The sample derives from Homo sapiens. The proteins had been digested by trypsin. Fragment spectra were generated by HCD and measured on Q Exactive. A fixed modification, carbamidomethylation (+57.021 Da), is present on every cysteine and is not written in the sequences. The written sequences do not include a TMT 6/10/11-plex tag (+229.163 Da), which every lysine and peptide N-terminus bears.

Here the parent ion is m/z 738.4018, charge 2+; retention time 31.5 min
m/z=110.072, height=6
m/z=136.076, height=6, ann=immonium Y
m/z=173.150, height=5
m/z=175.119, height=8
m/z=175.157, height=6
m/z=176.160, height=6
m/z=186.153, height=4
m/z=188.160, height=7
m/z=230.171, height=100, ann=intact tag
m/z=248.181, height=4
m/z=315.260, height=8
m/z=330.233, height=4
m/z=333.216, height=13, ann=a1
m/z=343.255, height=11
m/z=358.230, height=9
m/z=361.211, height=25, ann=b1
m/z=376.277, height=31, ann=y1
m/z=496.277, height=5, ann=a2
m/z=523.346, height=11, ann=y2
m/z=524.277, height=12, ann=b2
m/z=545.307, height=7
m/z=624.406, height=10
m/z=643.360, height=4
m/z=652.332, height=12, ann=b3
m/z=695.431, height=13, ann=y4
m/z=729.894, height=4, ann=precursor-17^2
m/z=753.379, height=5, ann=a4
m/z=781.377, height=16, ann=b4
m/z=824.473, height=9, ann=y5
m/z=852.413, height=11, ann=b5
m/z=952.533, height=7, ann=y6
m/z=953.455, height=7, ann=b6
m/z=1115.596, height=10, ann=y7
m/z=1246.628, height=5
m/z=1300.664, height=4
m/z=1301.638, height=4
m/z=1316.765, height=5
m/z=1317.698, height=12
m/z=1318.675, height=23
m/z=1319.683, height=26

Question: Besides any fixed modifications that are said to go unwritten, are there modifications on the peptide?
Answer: No modifications to list.

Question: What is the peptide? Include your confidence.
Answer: MYQEATFK - 0.99

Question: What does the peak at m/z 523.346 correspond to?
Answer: The ion observed at m/z 523.346 is y2. It represents the last 2 residues (FK), charge 1+.

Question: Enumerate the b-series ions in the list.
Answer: b1, b2, b3, b4, b5 and b6.

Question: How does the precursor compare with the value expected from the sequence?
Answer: Expected m/z 738.4021; deviation -0.4 ppm.